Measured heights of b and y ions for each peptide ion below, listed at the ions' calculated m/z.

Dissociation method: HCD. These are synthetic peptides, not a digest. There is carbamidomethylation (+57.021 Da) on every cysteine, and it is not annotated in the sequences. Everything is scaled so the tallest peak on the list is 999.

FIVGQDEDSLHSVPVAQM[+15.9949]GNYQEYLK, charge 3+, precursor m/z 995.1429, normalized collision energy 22
- 147.113, 61 (y1)
- 260.197, 40 (y2)
- 261.160, 591 (b2)
- 360.228, 176 (b3)
- 417.250, 31 (b4)
- 423.260, 46 (y3)
- 545.308, 53 (b5)
- 552.303, 44 (y4)
- 581.266, 43 (y9^2+)
- 621.293, 23 (b11^2+)
- 645.295, 75 (y10^2+)
- 660.335, 33 (b6)
- 664.810, 57 (b12^2+)
- 680.361, 39 (y5)
- 680.814, 156 (y11^2+)
- 714.344, 187 (b13^2+)
- 762.870, 38 (b14^2+)
- 778.874, 999 (y13^2+)
- 789.378, 12 (b7)
- 812.404, 93 (b15^2+)
- 828.409, 18 (y14^2+)
- 843.425, 34 (y6)
- 847.923, 71 (b16^2+)
- 871.925, 11 (y15^2+)
- 904.405, 26 (b8)
- 911.952, 72 (b17^2+)
- 940.454, 41 (y16^2+)
- 957.468, 30 (y7)
- 985.470, 87 (b18^2+)
- 991.437, 5 (b9)
- 1013.981, 11 (b19^2+)
- 1014.489, 159 (y8)
- 1040.512, 50 (y18^2+)
- 1071.002, 13 (b20^2+)
- 1098.026, 36 (y19^2+)
- 1104.521, 9 (b10)
- 1152.534, 25 (b21^2+)
- 1161.525, 90 (y9)
- 1162.547, 109 (y20^2+)
- 1216.563, 17 (b22^2+)
- 1220.060, 137 (y21^2+)
- 1241.580, 13 (b11)
- 1281.084, 49 (b23^2+)
- 1284.090, 62 (y22^2+)
- 1289.583, 79 (y10)
- 1312.600, 452 (y23^2+)
- 1328.612, 11 (b12)
- 1360.620, 93 (y11)
- 1362.135, 430 (y24^2+)
- 1362.616, 696 (b24^2+)
- 1419.158, 25 (b25^2+)
- 1427.680, 244 (b13)
- 1459.689, 10 (y12)
- 1556.741, 170 (y13)
- 1623.801, 39 (b15)
- 1655.810, 6 (y14)
- 1694.838, 13 (b16)
- 1742.842, 8 (y15)

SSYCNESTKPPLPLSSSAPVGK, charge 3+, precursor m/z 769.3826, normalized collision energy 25
- 147.113, 65 (y1)
- 175.071, 47 (b2)
- 204.134, 72 (y2)
- 338.135, 62 (b3)
- 400.255, 142 (y4)
- 471.293, 45 (y5)
- 471.766, 999 (y10^2+)
- 498.165, 107 (b4)
- 558.325, 49 (y6)
- 576.835, 27 (y12^2+)
- 577.743, 38 (b10^2+)
- 625.361, 652 (y13^2+)
- 626.269, 60 (b11^2+)
- 645.357, 112 (y7)
- 682.811, 76 (b12^2+)
- 689.409, 208 (y14^2+)
- 732.389, 482 (y8)
- 739.932, 141 (y15^2+)
- 783.448, 563 (y16^2+)
- 845.473, 108 (y9)
- 847.970, 198 (y17^2+)
- 904.991, 524 (y18^2+)
- 929.331, 38 (b8)
- 942.525, 847 (y10)
- 985.007, 328 (y19^2+)
- 1057.426, 104 (b9)
- 1066.538, 115 (y20^2+)
- 1152.662, 81 (y12)
- 1249.715, 200 (y13)
- 1364.615, 233 (b12)

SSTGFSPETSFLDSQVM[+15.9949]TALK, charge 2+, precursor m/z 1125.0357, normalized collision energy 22
- 147.113, 50 (y1)
- 260.197, 57 (y2)
- 331.234, 38 (y3)
- 432.282, 50 (y4)
- 480.209, 160 (b5)
- 567.241, 270 (b6)
- 579.317, 140 (y5)
- 678.385, 117 (y6)
- 793.336, 122 (b8)
- 806.444, 45 (y7)
- 841.919, 750 (y15^2+)
- 885.435, 605 (y16^2+)
- 893.476, 245 (y8)
- 894.384, 131 (b9)
- 958.969, 105 (y17^2+)
- 981.416, 52 (b10)
- 987.480, 280 (y18^2+)
- 1008.503, 314 (y9)
- 1038.004, 349 (y19^2+)
- 1121.587, 253 (y10)
- 1128.484, 56 (b11)
- 1241.568, 100 (b12)
- 1268.656, 247 (y11)
- 1355.688, 284 (y12)
- 1356.595, 209 (b13)
- 1456.735, 180 (y13)
- 1585.778, 39 (y14)
- 1670.754, 39 (b16)
- 1682.831, 999 (y15)
- 1769.863, 340 (y16)

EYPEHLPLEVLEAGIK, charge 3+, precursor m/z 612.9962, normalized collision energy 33
- 147.113, 149 (y1)
- 260.197, 66 (y2)
- 293.113, 135 (b2)
- 315.695, 83 (y6^2+)
- 317.218, 187 (y3)
- 365.229, 46 (y7^2+)
- 388.255, 455 (y4)
- 433.706, 13 (b7^2+)
- 490.248, 19 (b8^2+)
- 517.298, 616 (y5)
- 534.819, 108 (y10^2+)
- 554.769, 28 (b9^2+)
- 591.361, 17 (y11^2+)
- 604.303, 18 (b10^2+)
- 630.382, 999 (y6)
- 656.267, 48 (b5)
- 659.890, 134 (y12^2+)
- 729.451, 667 (y7)
- 769.352, 131 (b6)
- 772.938, 419 (y14^2+)
- 854.469, 18 (y15^2+)
- 858.493, 504 (y8)
- 971.577, 105 (y9)
- 979.488, 32 (b8)
- 1068.630, 806 (y10)
- 1108.531, 58 (b9)
- 1181.714, 101 (y11)
- 1207.599, 23 (b10)
- 1318.773, 19 (y12)

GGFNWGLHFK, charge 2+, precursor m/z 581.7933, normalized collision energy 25
- 115.050, 12 (b2)
- 147.113, 176 (y1)
- 262.119, 298 (b3)
- 294.181, 403 (y2)
- 376.162, 201 (b4)
- 431.240, 283 (y3)
- 451.238, 308 (y7^2+)
- 524.772, 450 (y8^2+)
- 544.324, 134 (y4)
- 553.283, 171 (y9^2+)
- 562.241, 188 (b5)
- 601.346, 999 (y5)
- 619.262, 25 (b6)
- 732.346, 19 (b7)
- 787.425, 653 (y6)
- 869.405, 333 (b8)
- 901.468, 509 (y7)
- 1016.474, 195 (b9)

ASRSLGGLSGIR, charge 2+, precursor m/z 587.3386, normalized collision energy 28
- 159.076, 90 (b2)
- 175.119, 999 (y1)
- 288.203, 191 (y2)
- 315.172, 442 (b7^2+)
- 315.178, 442 (b3)
- 345.224, 74 (y3)
- 402.210, 103 (b4)
- 415.230, 142 (b9^2+)
- 432.257, 127 (y4)
- 500.283, 80 (b11^2+)
- 508.304, 78 (y10^2+)
- 515.294, 172 (b5)
- 602.362, 194 (y6)
- 659.383, 707 (y7)
- 742.421, 191 (b8)
- 772.468, 283 (y8)
- 829.453, 260 (b9)
- 859.500, 817 (y9)
- 886.474, 371 (b10)
- 999.558, 565 (b11)

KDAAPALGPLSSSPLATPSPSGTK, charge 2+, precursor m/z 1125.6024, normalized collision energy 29
- 147.113, 9 (y1)
- 244.129, 128 (b2)
- 248.160, 17 (y2)
- 305.182, 45 (y3)
- 315.166, 117 (b3)
- 386.203, 350 (b4)
- 392.214, 19 (y4)
- 483.256, 44 (b5)
- 489.267, 414 (y5)
- 554.293, 188 (b6)
- 576.299, 63 (y6)
- 598.320, 10 (b13^2+)
- 667.377, 647 (b7)
- 673.352, 999 (y7)
- 724.399, 320 (b8)
- 763.907, 32 (y16^2+)
- 774.399, 392 (y8)
- 789.430, 18 (b17^2+)
- 792.417, 60 (y17^2+)
- 821.452, 20 (b9)
- 845.436, 177 (y9)
- 848.959, 40 (y18^2+)
- 881.473, 8 (b19^2+)
- 884.478, 9 (y19^2+)
- 933.004, 771 (y20^2+)
- 934.536, 96 (b10)
- 958.520, 20 (y10)
- 968.523, 102 (y21^2+)
- 1004.042, 34 (y22^2+)
- 1021.568, 98 (b11)
- 1052.550, 13 (b23^2+)
- 1055.573, 369 (y11)
- 1061.555, 26 (y23^2+)
- 1108.600, 81 (b12)
- 1142.605, 159 (y12)
- 1195.632, 124 (b13)
- 1229.637, 159 (y13)
- 1316.669, 169 (y14)
- 1405.769, 69 (b15)
- 1429.753, 23 (y15)
- 1476.806, 144 (b16)
- 1526.806, 319 (y16)
- 1577.853, 250 (b17)
- 1583.828, 553 (y17)
- 1696.912, 102 (y18)
- 1761.938, 65 (b19)
- 1767.949, 40 (y19)
- 1865.001, 215 (y20)
- 1936.039, 9 (y21)

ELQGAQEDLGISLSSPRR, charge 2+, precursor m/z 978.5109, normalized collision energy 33
- 175.119, 430 (y1)
- 243.134, 63 (b2)
- 371.193, 113 (b3)
- 428.214, 64 (b4)
- 428.273, 90 (y3)
- 486.783, 23 (y9^2+)
- 499.251, 125 (b5)
- 515.305, 59 (y4)
- 543.325, 999 (y10^2+)
- 600.838, 141 (y11^2+)
- 602.337, 85 (y5)
- 627.310, 65 (b6)
- 665.360, 39 (y12^2+)
- 715.421, 56 (y6)
- 729.389, 80 (y13^2+)
- 756.352, 48 (b7)
- 764.908, 60 (y14^2+)
- 793.418, 152 (y15^2+)
- 802.453, 84 (y7)
- 857.448, 116 (y16^2+)
- 871.379, 129 (b8)
- 913.990, 310 (y17^2+)
- 915.537, 21 (y8)
- 972.559, 119 (y9)
- 984.463, 17 (b9)
- 1085.643, 582 (y10)
- 1154.569, 33 (b11)
- 1200.670, 87 (y11)
- 1329.712, 43 (y12)
- 1457.771, 28 (y13)
- 1585.829, 38 (y15)
- 1781.903, 69 (b17)

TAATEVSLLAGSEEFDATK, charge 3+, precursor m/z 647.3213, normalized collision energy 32
- 147.113, 313 (y1)
- 173.092, 999 (b2)
- 244.129, 229 (b3)
- 319.198, 59 (y3)
- 345.177, 105 (b4)
- 420.193, 53 (y7^2+)
- 434.225, 57 (y4)
- 474.219, 184 (b5)
- 573.288, 181 (b6)
- 581.293, 194 (y5)
- 660.320, 274 (b7)
- 710.336, 73 (y6)
- 773.404, 367 (b8)
- 839.378, 109 (y7)
- 886.488, 96 (b9)
- 926.410, 123 (y8)
- 983.432, 479 (y9)
- 1054.469, 328 (y10)
- 1167.553, 71 (y11)

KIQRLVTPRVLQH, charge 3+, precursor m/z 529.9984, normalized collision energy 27
- 156.077, 553 (y1)
- 369.753, 22 (b6^2+)
- 375.224, 15 (y6^2+)
- 420.277, 29 (b7^2+)
- 425.748, 10 (y7^2+)
- 531.825, 13 (y9^2+)
- 546.854, 21 (b9^2+)
- 639.430, 13 (b5)
- 652.930, 85 (b11^2+)
- 673.904, 79 (y11^2+)
- 716.959, 999 (b12^2+)
- 730.446, 94 (y12^2+)
- 749.442, 34 (y6)
- 850.489, 22 (y7)

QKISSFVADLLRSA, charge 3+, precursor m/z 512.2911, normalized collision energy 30
- 280.182, 45 (y5^2+)
- 333.188, 109 (y3)
- 373.214, 49 (y7^2+)
- 446.272, 597 (y4)
- 559.356, 481 (y5)
- 674.383, 931 (y6)
- 691.377, 288 (b6)
- 745.420, 999 (y7)
- 790.446, 60 (b7)
- 844.489, 126 (y8)
- 976.510, 48 (b9)